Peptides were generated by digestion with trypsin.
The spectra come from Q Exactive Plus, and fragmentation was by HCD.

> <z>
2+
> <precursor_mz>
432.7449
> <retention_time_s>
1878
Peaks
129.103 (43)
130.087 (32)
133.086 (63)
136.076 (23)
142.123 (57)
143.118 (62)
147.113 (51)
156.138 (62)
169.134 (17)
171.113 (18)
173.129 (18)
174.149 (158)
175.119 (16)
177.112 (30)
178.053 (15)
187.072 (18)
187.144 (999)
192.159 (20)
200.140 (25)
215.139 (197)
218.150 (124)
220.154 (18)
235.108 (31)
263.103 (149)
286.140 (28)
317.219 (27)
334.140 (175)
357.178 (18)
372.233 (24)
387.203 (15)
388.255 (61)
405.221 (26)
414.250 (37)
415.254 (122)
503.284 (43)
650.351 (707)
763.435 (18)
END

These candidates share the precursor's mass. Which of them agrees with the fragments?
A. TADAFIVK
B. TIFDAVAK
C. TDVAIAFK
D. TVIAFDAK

Answer: B (TIFDAVAK). Matched fragment ions of the b and y series: 2 for A, 8 for B, 2 for C and 3 for D.

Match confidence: 0.99
Peak labels: y1-H2O (129.10), y1-NH3 (130.09), int. AV-CO (143.12), y1 (147.11), int. AV (171.11), int. DA (187.07), a2 (187.14), y2-H2O (200.14), b2 (215.14), y2 (218.15), int. FD-CO (235.11), int. FD (263.10), int. DAV (286.14), y3 (317.22), int. FDA (334.14), int. DAVA (357.18), y4 (388.26), y5 (503.28), y6 (650.35), y7 (763.44)